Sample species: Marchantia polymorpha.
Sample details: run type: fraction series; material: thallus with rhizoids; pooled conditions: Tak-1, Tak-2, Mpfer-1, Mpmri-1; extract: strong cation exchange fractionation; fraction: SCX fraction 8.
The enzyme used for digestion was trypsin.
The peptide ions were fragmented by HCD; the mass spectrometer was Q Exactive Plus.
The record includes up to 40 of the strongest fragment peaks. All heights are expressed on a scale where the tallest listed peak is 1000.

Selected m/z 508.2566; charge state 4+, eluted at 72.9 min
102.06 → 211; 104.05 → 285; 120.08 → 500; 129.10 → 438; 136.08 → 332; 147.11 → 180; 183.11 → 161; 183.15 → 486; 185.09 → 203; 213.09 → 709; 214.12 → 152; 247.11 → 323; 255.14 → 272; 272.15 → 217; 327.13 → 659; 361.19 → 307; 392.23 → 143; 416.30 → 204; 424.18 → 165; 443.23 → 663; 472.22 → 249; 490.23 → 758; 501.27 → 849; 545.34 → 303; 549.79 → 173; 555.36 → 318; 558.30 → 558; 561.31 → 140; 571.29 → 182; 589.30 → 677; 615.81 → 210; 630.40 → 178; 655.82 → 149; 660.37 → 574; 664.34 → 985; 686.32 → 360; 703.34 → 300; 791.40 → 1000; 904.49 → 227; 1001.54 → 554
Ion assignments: 791.40 y6, 664.34 y11(2+), 501.27 y8(2+), 490.23 b4, 213.09 internal-PD, 589.30 b5, 443.23 y11(3+), 327.13 internal-NPD, 660.37 y5, 558.30 y9(2+), 1001.54 y8, 129.10 y1-H2O, 686.32 b6-NH3, 361.19 b3, 545.34 y4, 703.34 b6, 104.05 immonium M, 472.22 b4-H2O, 904.49 y7, 102.06 immonium E, 615.81 y10(2+), 416.30 y3, 185.09 internal-PD-CO, 571.29 b5-H2O, 147.11 y1, 549.79 y9-NH3(2+), 424.18 internal-PDNP, 214.12 internal-VN, 655.82 y11-NH3(2+), 561.31 a5
Best hit: KTMEVNPDNPIMDELRK
Certainty: confident, 99%
Share of listed intensity explained: 81% | Bonds covered: 13 of 16 | From protein: Histidine kinase/HSP90-like ATPase domain-containing protein (AXG93_4689s1050, A0A176WK91) | Stretches of unproven order: K1-M3, L15-R16